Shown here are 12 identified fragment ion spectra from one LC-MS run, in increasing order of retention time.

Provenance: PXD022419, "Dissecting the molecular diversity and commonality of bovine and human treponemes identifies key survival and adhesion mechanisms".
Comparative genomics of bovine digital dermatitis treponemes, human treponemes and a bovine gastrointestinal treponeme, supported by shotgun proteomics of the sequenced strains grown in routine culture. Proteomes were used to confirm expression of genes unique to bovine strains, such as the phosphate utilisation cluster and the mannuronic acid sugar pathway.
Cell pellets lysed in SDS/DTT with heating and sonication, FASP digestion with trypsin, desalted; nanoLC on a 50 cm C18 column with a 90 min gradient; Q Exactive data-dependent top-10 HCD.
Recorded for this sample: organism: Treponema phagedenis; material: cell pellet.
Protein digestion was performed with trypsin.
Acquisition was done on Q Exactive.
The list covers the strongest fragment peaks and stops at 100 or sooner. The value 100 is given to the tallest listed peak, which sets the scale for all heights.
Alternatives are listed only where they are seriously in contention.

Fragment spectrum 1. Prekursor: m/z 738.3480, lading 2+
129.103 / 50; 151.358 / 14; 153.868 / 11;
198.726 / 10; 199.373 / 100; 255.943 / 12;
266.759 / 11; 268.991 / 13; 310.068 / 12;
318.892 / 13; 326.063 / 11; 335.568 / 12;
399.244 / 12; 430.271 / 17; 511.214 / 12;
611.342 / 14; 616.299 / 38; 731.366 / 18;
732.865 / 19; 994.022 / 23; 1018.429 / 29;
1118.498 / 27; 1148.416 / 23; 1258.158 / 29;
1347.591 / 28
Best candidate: KTEVSADEPDEQK (probable)
Annotation:
y_1-H2O	129.103
y_5	616.299
b_7	731.366
y_9	1018.429
y_12	1347.591

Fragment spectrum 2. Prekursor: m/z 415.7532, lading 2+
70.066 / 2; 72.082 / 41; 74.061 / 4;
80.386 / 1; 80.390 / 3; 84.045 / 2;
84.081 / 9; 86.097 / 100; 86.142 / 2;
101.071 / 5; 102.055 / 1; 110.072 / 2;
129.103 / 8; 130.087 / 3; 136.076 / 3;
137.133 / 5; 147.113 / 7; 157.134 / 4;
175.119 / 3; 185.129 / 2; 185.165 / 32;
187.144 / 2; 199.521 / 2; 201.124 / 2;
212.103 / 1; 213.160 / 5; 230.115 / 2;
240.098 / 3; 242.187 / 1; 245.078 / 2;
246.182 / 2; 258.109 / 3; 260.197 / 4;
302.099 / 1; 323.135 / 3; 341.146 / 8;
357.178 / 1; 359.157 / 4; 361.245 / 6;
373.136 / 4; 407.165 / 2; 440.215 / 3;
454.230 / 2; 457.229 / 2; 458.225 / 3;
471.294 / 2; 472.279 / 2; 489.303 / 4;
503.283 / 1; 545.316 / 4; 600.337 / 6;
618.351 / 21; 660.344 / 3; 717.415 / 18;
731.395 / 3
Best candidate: IVEQTLK (secure)
Annotation:
imm. V	72.082
imm. T	74.061
imm. E-H2O	84.045
imm. K-NH3	84.081
imm. L/I	86.097
imm. Q	101.071
imm. E	102.055
y_1-H2O	129.103
y_1-NH3	130.087
y_1	147.113
a_2	185.165
internal-QT-H2O	212.103
b_2	213.160
internal-QT	230.115
internal-EQ-H2O	240.098
y_2-H2O	242.187
internal-EQ	258.109
y_2	260.197
internal-EQT-H2O	341.146
internal-VEQ	357.178
internal-EQT	359.157
y_3	361.245
internal-VEQT	458.225
y_4-H2O	471.294
y_4-NH3	472.279
y_4	489.303
y_5-H2O	600.337
y_5	618.351
y_6	717.415

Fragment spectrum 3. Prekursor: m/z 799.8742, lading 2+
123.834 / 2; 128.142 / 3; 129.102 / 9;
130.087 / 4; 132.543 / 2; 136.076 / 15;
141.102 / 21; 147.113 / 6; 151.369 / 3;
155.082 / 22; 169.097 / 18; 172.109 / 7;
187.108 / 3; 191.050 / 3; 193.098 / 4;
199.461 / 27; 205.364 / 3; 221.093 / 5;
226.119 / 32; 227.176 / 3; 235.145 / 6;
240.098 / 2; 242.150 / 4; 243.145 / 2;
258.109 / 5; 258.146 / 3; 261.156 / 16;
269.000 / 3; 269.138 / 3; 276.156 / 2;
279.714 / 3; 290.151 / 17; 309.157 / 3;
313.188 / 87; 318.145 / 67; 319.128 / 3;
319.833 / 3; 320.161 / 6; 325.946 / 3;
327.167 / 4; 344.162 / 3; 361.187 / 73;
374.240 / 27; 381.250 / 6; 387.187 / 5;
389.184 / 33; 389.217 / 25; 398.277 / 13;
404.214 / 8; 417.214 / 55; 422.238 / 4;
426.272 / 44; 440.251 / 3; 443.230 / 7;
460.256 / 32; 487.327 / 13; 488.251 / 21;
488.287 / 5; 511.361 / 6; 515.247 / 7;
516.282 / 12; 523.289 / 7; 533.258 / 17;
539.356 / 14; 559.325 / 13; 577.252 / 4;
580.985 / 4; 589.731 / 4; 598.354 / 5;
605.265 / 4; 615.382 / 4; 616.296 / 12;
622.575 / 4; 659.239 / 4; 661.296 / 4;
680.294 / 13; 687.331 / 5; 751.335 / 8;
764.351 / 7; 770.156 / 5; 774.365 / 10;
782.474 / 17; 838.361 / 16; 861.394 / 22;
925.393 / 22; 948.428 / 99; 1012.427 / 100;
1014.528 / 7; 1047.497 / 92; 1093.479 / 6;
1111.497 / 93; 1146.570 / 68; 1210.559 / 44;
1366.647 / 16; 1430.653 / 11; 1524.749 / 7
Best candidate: APGYVVSSSAM[+15.9949]EQEK (secure)
Annotation:
y_1-H2O	129.102
y_1-NH3	130.087
imm. Y	136.076
a_2	141.102
y_1	147.113
b_2	169.097
b_3	226.119
y_2-H2O	258.146
y_2	276.156
internal-PGY	318.145
internal-GYV	320.161
a_4	361.187
y_3-NH3	387.187
b_4	389.184
y_3	404.214
internal-PGYV	417.214
a_5	460.256
b_5	488.251
y_4-H2O	515.247
internal-PGYVV	516.282
y_4	533.258
y_5-CH4SO	616.296
y_5	680.294
y_6-CH4SO	687.331
y_6	751.335
y_14(2+)	764.351
y_7-CH4SO	774.365
y_7	838.361
y_8-CH4SO	861.394
y_8	925.393
y_9-CH4SO	948.428
y_9	1012.427
y_10-CH4SO	1047.497
y_10-H2O	1093.479
y_10	1111.497
y_11-CH4SO	1146.570
y_11	1210.559
y_13-CH4SO	1366.647
y_13	1430.653

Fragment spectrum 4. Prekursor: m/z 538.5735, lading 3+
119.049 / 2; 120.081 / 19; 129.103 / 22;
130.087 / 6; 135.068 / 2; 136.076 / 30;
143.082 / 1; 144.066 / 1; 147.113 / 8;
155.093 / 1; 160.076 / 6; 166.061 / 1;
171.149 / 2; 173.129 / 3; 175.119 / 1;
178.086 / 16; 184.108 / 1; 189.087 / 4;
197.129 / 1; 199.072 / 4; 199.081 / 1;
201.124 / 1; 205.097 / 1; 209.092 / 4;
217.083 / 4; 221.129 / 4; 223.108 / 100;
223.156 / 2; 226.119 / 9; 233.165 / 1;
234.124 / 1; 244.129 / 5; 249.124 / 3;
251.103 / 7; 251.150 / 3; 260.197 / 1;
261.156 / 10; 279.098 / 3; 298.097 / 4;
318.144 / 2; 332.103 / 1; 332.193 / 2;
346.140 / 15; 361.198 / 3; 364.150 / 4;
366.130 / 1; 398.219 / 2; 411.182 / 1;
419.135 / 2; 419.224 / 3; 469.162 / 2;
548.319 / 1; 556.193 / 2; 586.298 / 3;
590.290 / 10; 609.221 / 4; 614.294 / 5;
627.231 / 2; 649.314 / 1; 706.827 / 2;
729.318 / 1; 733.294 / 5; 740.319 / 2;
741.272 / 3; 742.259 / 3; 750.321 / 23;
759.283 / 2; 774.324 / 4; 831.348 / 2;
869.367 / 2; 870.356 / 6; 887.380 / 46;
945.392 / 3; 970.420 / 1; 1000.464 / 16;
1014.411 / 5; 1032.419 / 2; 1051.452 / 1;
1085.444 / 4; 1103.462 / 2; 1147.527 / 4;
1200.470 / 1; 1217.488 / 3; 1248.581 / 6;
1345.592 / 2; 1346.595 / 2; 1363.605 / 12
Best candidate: SYDTFLHC[+57.0215]GNSANK (secure)
Annotation:
imm. F	120.081
y_1-H2O	129.103
y_1-NH3	130.087
imm. Y	136.076
y_1	147.113
internal-DT-CO	189.087
internal-DT-H2O	199.072
internal-DT	217.083
internal-TF-CO	221.129
a_2	223.108
internal-LH-CO	223.156
y_2-NH3	244.129
internal-TF	249.124
b_2	251.103
internal-LH	251.150
y_2	261.156
internal-YD	279.098
internal-HC[+57.0215]	298.097
internal-C[+57.0215]GN	332.103
y_3	332.193
internal-DTF-H2O	346.140
internal-DTF	364.150
b_3	366.130
internal-FLH	398.219
internal-LHC[+57.0215]	411.182
internal-C[+57.0215]GNS	419.135
y_4	419.224
internal-HC[+57.0215]GN	469.162
y_6	590.290
y_7-NH3	733.294
y_7	750.321
y_8-H2O	869.367
y_8-NH3	870.356
y_8	887.380
y_9	1000.464
y_10	1147.527
y_11	1248.581
y_12-H2O	1345.592
y_12-H2O isotope	1346.595
y_12	1363.605

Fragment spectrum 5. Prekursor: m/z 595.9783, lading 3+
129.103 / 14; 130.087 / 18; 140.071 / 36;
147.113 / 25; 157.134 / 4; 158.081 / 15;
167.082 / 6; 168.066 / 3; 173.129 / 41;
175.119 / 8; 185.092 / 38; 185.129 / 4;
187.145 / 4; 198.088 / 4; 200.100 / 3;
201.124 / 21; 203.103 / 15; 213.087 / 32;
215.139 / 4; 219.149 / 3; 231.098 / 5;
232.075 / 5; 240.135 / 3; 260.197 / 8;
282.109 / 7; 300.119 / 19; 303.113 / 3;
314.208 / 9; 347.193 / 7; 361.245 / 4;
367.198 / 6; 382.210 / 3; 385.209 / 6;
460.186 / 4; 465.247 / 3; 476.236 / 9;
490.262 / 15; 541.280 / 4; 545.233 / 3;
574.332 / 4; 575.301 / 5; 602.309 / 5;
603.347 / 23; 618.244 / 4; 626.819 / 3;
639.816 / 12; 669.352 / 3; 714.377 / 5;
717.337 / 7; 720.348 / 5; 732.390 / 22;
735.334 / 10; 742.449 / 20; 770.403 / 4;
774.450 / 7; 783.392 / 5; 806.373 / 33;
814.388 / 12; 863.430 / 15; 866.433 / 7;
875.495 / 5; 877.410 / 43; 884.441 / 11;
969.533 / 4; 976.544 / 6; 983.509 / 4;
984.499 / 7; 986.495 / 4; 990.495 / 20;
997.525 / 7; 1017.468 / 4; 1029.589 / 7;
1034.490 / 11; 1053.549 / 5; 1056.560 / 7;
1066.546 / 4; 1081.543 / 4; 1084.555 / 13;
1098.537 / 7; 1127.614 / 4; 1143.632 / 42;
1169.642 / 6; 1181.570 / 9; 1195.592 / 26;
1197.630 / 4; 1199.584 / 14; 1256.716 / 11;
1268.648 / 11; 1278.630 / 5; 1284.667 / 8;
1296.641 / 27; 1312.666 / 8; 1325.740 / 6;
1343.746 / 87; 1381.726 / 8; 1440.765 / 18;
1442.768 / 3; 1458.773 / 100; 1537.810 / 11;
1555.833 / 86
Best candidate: ETPDSINMRPGINTIK (secure)
Annotation:
y_1-H2O	129.103
y_1-NH3	130.087
y_1	147.113
a_2	203.103
b_2-H2O	213.087
b_2	231.098
y_2	260.197
internal-PDS-H2O	282.109
internal-PDS	300.119
y_3	361.245
internal-PGIN	382.210
y_7	742.449
y_9	1029.589
y_10	1143.632
y_11	1256.716
y_12-H2O	1325.740
y_12	1343.746
y_13-H2O	1440.765
y_13	1458.773
y_14-H2O	1537.810
y_14	1555.833
Apparently also in the isolation window: LTTTSLSAQLR, charge 2, m/z 595.84; its peaks: y_1 175.119, b_2 215.139, y_5 574.332, y_7 774.450, y_8 875.495, y_9 976.544

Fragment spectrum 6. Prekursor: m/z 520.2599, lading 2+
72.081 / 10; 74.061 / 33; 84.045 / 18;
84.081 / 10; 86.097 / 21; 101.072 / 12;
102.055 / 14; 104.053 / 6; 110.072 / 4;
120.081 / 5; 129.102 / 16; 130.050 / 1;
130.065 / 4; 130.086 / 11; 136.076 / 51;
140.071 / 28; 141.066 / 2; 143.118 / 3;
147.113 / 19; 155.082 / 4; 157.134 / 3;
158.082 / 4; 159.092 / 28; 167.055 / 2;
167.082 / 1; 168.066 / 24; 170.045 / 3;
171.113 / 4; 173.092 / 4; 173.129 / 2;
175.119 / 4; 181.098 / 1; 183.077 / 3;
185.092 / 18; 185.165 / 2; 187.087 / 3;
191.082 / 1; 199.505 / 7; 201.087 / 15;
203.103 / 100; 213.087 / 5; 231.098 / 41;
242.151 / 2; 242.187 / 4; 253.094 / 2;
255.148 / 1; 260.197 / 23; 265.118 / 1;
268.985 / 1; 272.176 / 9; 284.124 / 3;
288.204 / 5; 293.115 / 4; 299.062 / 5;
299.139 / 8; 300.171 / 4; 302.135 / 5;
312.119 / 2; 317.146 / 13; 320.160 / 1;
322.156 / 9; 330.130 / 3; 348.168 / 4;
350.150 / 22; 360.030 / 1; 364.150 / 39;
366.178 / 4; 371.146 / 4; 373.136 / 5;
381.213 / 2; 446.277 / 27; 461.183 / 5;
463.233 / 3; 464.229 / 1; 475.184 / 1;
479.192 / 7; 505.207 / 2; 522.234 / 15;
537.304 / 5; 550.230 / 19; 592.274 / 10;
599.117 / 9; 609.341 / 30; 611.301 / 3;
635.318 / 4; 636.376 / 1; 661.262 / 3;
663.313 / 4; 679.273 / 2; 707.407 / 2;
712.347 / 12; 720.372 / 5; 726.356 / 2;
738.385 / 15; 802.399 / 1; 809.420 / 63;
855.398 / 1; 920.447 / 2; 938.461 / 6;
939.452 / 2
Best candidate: TEAEYWLK (secure)
Annotation:
a_1	74.061
imm. E-H2O	84.045
imm. K-NH3	84.081
imm. L/I	86.097
imm. E	102.055
y_1-H2O	129.102
y_1-NH3	130.086
imm. Y	136.076
y_1	147.113
imm. W	159.092
internal-EA-CO	173.092
internal-EA-H2O	183.077
internal-EA	201.087
a_2	203.103
b_2-H2O	213.087
b_2	231.098
y_2-H2O	242.187
y_2	260.197
internal-EY-CO	265.118
internal-WL-CO	272.176
b_3-H2O	284.124
internal-EY	293.115
internal-WL	300.171
b_3	302.135
internal-EAE-H2O	312.119
internal-YW-CO	322.156
internal-EAE	330.130
internal-YW	350.150
internal-AEY	364.150
y_3	446.277
internal-EYW-H2O	461.183
internal-EYW	479.192
internal-AEYW	550.230
y_4	609.341
y_5-H2O	720.372
y_5	738.385
y_6	809.420
y_7-H2O	920.447
y_7	938.461
Apparently also in the isolation window: HDLPEMQAVGVYAK, charge 3, m/z 519.93; its peaks: b_2 253.094, b_3 366.178, y_3 381.213, b_4 463.233, y_5 537.304, b_5 592.274, y_6 636.376, y_7 707.407

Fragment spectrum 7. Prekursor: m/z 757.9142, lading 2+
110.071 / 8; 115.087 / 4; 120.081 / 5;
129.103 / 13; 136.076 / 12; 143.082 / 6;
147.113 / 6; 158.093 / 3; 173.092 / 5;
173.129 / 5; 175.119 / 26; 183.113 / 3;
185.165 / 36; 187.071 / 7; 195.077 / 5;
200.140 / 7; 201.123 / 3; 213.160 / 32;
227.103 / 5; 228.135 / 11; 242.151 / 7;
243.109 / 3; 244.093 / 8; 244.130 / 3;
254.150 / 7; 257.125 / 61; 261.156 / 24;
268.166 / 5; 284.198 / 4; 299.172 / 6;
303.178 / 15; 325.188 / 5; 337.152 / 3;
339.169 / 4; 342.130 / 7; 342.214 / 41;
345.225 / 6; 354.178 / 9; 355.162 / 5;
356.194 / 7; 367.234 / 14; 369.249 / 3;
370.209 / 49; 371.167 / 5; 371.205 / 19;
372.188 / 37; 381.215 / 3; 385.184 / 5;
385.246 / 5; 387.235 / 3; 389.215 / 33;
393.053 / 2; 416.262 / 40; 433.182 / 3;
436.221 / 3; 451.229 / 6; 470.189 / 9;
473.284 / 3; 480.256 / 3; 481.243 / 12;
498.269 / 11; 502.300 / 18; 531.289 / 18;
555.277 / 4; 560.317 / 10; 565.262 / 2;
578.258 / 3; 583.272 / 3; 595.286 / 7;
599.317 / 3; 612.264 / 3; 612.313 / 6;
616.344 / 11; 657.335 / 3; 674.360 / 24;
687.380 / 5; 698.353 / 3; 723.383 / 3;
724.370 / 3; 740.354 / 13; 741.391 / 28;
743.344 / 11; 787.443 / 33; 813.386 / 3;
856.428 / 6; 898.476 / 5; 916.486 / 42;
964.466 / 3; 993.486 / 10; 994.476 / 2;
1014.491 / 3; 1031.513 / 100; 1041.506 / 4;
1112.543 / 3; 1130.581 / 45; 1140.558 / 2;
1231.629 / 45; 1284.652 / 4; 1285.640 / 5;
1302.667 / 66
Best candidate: VLATVDELNSQGLR (secure)
Annotation:
y_1-NH3	158.093
internal-AT	173.092
internal-TV-CO	173.129
y_1	175.119
internal-TV-H2O	183.113
a_2	185.165
internal-LN-CO	200.140
internal-TV	201.123
b_2	213.160
internal-LN	228.135
b_3	284.198
internal-QGL	299.172
y_3	345.225
b_4-H2O	367.234
b_4	385.246
y_4	473.284
y_5	560.317
y_6-NH3	657.335
y_6	674.360
y_7	787.443
y_8-H2O	898.476
y_8	916.486
y_9-NH3	1014.491
y_9	1031.513
y_10	1130.581
y_11	1231.629
y_12-H2O	1284.652
y_12-NH3	1285.640
y_12	1302.667

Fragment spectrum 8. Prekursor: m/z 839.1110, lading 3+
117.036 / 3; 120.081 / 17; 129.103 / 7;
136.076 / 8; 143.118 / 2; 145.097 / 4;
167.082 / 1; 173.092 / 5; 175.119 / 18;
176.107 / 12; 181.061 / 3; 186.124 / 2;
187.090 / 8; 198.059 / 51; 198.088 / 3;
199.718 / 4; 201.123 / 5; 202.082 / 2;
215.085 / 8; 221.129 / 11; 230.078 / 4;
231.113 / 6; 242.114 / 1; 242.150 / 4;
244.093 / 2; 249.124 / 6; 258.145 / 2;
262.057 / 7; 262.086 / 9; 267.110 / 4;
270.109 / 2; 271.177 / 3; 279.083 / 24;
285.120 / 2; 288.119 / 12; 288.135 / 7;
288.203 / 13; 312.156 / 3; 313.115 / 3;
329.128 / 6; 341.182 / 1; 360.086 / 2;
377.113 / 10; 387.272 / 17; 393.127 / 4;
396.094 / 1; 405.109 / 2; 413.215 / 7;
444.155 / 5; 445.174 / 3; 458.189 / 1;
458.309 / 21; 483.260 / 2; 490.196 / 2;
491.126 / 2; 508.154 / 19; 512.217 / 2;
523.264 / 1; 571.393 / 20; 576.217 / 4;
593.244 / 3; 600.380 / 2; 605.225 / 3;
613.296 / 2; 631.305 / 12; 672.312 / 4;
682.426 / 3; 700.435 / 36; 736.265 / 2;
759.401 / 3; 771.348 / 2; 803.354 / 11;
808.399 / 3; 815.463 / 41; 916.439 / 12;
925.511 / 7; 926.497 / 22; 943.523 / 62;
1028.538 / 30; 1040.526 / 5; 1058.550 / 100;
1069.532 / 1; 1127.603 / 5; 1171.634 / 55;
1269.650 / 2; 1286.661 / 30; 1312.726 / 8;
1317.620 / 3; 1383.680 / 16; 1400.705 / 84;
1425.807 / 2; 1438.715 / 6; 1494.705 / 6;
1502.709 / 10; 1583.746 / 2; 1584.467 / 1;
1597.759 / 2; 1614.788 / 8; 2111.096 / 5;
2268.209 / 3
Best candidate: FTGVGIDTQGNIGKVPDSEVIAAAR (probable)
Annotation:
imm. F	120.081
y_1	175.119
a_2	221.129
b_2-H2O	231.113
b_2	249.124
b_3-H2O	288.135
y_6	600.380
y_10	1028.538
y_11	1127.603
y_13	1312.726
y_14	1425.807
y_21	2111.096
Apparently also in the isolation window: M[+15.9949]MNDLDQDELAVIR, charge 2, m/z 839.89; its peaks: b_2 279.083, y_2 288.203, y_3 387.272, b_3 393.127, y_4 458.309, b_4 508.154, y_5 571.393, y_6 700.435, b_6 736.265, y_7 815.463, y_8 943.523, y_9 1058.550, y_10 1171.634, y_11 1286.661, y_12 1400.705

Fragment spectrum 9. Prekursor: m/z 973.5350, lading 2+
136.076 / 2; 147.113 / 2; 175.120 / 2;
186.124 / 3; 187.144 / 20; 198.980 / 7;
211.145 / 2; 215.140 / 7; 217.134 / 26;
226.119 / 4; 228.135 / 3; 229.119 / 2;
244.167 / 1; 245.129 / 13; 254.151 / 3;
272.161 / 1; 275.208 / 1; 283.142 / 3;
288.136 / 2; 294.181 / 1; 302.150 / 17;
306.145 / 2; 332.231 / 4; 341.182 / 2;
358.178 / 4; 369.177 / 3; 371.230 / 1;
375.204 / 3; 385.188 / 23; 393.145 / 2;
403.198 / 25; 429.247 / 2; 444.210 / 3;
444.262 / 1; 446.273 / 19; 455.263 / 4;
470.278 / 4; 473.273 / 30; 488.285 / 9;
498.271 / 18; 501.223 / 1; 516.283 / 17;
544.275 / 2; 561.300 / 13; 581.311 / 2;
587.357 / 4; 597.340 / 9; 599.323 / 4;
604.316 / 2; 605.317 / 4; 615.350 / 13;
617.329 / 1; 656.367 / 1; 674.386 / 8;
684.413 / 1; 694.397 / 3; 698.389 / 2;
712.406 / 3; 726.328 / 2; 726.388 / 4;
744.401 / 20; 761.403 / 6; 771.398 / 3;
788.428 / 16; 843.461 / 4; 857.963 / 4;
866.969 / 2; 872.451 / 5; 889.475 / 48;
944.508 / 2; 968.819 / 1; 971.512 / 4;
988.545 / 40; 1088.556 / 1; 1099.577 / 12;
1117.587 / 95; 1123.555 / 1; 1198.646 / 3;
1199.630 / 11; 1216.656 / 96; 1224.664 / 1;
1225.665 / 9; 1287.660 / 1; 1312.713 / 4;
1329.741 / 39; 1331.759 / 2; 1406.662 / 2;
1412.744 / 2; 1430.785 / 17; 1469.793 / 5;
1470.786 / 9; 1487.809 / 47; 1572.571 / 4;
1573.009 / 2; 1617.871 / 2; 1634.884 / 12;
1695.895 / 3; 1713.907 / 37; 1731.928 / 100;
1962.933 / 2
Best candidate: TLPFGTLVEVTNLDNGKK (secure)
Annotation:
y_1	147.113
internal-GK	186.124
a_2	187.144
internal-LP	211.145
b_2	215.140
internal-PF-CO	217.134
internal-NL	228.135
internal-VE	229.119
internal-PF	245.129
internal-GTL-H2O	254.151
internal-GTL	272.161
y_2	275.208
internal-FGT-H2O	288.136
b_3-H2O	294.181
internal-PFG	302.150
internal-FGT	306.145
y_3	332.231
internal-GTLV	371.230
internal-PFGT	403.198
y_4-NH3	429.247
internal-EVTN	444.210
y_4	446.273
a_5	488.285
b_5-H2O	498.271
b_5	516.283
y_5-NH3	544.275
y_5	561.300
b_6-H2O	599.323
internal-PFGTLV	615.350
b_6	617.329
y_6	674.386
b_7-H2O	712.406
y_7-NH3	771.398
y_7	788.428
y_16-NH3(2+)	857.963
y_8-NH3	872.451
y_8	889.475
y_9-NH3	971.512
y_9	988.545
y_10-H2O	1099.577
y_10	1117.587
y_11-H2O	1198.646
y_11-NH3	1199.630
y_11	1216.656
y_12-NH3	1312.713
y_12	1329.741
y_13	1430.785
y_14-H2O	1469.793
y_14-NH3	1470.786
y_14	1487.809
y_15	1634.884
y_16-H2O	1713.907
y_16	1731.928

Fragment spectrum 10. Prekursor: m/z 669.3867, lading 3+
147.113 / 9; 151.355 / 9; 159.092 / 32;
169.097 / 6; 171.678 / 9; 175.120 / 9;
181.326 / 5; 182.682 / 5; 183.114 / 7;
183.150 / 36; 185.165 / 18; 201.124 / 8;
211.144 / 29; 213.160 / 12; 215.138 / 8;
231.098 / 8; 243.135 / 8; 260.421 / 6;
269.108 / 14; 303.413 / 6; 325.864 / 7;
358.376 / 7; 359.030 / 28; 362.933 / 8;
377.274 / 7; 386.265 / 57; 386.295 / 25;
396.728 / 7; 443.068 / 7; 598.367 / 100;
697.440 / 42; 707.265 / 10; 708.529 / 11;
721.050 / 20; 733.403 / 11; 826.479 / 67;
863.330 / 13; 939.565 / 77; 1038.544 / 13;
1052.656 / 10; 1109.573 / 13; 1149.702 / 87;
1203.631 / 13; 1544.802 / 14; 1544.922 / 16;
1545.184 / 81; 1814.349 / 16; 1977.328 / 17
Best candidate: ISAGATAWVPLIEVPNLVR (probable)
Annotation:
imm. W	159.092
y_1	175.120
b_2-H2O	183.114
internal-PL-CO	183.150
internal-LV-CO	185.165
b_2	201.124
internal-PL	211.144
internal-LV	213.160
internal-IE-CO	215.138
internal-IE	243.135
y_5	598.367
y_6	697.440
y_7	826.479
y_8	939.565
y_9	1052.656
y_10	1149.702

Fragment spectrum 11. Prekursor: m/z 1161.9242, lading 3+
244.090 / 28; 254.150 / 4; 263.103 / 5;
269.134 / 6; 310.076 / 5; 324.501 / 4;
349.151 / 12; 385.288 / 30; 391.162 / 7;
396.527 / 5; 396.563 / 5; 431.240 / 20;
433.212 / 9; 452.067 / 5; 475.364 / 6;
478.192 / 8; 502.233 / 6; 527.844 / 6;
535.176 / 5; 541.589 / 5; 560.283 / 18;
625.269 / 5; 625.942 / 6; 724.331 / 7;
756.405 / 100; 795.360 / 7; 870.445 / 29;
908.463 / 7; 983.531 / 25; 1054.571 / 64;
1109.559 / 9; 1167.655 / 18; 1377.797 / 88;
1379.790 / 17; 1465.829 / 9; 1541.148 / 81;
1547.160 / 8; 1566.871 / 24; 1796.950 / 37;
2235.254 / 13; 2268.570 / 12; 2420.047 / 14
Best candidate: AYNEFGIDFIQGYGLTETSPIIALNPVEHFK (probable)
Annotation:
internal-DF	263.103
b_3	349.151
internal-NEF	391.162
y_3	431.240
internal-FGID	433.212
b_4	478.192
y_4	560.283
b_5	625.269
y_6	756.405
b_7	795.360
y_7	870.445
y_8	983.531
y_9	1054.571
y_10	1167.655
y_12	1377.797

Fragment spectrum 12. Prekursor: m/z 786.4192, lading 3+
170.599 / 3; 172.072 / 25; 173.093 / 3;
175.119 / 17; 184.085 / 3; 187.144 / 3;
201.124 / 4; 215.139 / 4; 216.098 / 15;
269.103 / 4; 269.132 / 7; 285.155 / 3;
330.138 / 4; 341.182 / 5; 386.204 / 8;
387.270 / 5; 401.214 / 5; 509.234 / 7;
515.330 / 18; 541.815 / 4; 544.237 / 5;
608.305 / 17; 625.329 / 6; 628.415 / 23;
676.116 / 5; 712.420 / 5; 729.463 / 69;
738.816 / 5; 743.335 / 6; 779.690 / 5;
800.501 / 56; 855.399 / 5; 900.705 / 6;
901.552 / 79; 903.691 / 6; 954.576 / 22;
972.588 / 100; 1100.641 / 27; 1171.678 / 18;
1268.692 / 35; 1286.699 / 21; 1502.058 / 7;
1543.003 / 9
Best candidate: GNLTGTVSQNVDAQATATLQVLR (secure)
Annotation:
b_2	172.072
internal-AT	173.093
y_1	175.119
internal-LT-CO	187.144
internal-TV	201.124
internal-LT	215.139
internal-SQ	216.098
b_3	285.155
internal-SQN	330.138
b_4	386.204
y_3	387.270
y_4	515.330
y_10-H2O(2+)	541.815
b_7-H2O	625.329
y_5	628.415
y_6	729.463
y_7	800.501
y_8	901.552
y_9-H2O	954.576
y_9	972.588
y_10	1100.641
y_11	1171.678
y_12-H2O	1268.692
y_12	1286.699